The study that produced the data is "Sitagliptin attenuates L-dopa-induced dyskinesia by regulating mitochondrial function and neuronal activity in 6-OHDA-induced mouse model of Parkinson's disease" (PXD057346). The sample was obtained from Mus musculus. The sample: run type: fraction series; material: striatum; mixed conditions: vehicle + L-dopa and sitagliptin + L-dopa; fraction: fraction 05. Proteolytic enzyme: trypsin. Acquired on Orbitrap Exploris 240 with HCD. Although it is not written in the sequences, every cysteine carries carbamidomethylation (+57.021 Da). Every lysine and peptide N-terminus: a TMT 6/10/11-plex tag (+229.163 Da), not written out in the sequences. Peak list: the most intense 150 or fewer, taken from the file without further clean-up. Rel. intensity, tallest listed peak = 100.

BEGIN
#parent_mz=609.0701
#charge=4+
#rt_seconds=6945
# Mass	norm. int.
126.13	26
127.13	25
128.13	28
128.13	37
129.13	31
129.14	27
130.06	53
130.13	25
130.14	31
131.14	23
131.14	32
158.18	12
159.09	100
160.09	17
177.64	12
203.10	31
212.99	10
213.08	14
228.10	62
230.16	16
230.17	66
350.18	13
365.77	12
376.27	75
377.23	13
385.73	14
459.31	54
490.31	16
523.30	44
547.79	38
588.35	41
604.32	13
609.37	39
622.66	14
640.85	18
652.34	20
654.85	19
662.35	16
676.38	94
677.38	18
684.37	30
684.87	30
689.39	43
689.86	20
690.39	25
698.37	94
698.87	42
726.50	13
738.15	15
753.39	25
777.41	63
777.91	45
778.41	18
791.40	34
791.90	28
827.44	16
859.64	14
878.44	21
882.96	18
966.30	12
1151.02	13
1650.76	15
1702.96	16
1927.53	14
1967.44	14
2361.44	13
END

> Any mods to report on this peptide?
Yes, the peptide bears oxidation on M15.

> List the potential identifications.
FLADFRDLTSWVTEM[Oxidation]K
Probability: 99%
Other possibilities: none in contention

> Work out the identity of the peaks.
126.13,reporter
127.13,reporter
128.13,reporter
128.13,reporter
129.13,reporter
129.14,reporter
130.13,reporter
130.14,reporter
131.14,reporter
131.14,reporter
159.09,Imm-W
160.09,Imm-W 13C
230.17,cleaved tag
376.27,y1
377.23,b1
459.31,y2-CH4SO
490.31,b2
523.30,y2
547.79,b7^2
588.35,y3-CH4SO
604.32,b8^2
652.34,y3
654.85,b9^2
676.38,b4
677.38,b4 13C
689.39,y4-CH4SO
690.39,y4-CH4SO 13C
698.37,b10^2
698.87,b10^2 13C
753.39,y4
791.40,b11^2
791.90,b11^2 13C